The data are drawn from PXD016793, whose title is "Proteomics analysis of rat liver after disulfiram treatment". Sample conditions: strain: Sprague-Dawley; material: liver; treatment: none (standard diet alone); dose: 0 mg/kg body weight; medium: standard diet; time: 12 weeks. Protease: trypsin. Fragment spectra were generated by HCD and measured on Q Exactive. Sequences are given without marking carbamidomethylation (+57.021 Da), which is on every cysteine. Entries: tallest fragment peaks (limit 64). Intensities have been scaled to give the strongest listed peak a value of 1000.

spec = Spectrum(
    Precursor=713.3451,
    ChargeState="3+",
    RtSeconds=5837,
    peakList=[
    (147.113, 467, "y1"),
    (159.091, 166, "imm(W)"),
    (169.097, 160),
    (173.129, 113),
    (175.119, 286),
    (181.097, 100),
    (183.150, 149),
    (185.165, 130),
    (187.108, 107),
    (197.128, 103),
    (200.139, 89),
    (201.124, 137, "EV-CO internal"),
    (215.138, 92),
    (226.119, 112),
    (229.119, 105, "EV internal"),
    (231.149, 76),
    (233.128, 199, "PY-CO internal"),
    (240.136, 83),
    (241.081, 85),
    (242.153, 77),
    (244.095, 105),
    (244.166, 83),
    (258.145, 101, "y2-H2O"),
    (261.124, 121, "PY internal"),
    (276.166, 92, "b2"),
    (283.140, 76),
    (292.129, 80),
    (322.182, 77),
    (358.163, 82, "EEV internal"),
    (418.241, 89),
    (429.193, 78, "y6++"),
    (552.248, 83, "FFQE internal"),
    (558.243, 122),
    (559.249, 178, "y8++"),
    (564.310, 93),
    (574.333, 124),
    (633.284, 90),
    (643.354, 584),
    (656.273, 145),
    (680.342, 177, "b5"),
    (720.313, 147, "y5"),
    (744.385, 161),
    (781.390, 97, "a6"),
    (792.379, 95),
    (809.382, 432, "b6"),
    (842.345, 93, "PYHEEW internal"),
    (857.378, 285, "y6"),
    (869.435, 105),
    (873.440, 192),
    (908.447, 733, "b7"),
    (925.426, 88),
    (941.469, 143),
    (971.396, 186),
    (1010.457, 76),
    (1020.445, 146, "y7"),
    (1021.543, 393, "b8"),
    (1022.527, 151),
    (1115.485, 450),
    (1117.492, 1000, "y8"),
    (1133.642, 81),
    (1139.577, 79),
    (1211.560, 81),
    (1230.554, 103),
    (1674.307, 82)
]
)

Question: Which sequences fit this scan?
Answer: KFFQEEVIPYHEEWEK [secure]

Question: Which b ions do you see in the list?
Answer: b2, b5, b6, b7 and b8.